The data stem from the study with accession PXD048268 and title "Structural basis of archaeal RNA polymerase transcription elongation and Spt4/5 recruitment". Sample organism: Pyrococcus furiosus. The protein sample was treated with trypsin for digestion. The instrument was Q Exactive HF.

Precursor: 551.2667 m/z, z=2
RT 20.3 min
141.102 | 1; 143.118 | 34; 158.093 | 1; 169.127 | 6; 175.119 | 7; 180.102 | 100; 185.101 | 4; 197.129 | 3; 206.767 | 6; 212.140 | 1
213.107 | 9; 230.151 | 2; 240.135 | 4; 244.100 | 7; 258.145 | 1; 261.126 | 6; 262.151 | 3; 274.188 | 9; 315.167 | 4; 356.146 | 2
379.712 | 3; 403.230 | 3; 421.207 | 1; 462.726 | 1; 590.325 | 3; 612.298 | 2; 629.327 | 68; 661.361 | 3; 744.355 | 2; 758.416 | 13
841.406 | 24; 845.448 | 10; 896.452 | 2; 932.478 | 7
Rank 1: LM[Oxidation]PDPEEVR (0.99)
PTMs: oxidation on M2
Calculated mass: 1100.5172 Da
Explained intensity: 37%
Bond coverage: 6 of 8
Order not shown by the fragments: L1-M2, P5-E6
Interpreted peaks:
175.119	y1
274.188	y2
403.230	y3
629.327	y5
315.167	y5++
744.355	y6
841.406	y7
421.207	y7++
261.126	b2
158.093	y1-NH3
612.298	y5-NH3
197.129	b2-CH4SO
356.146	int PEE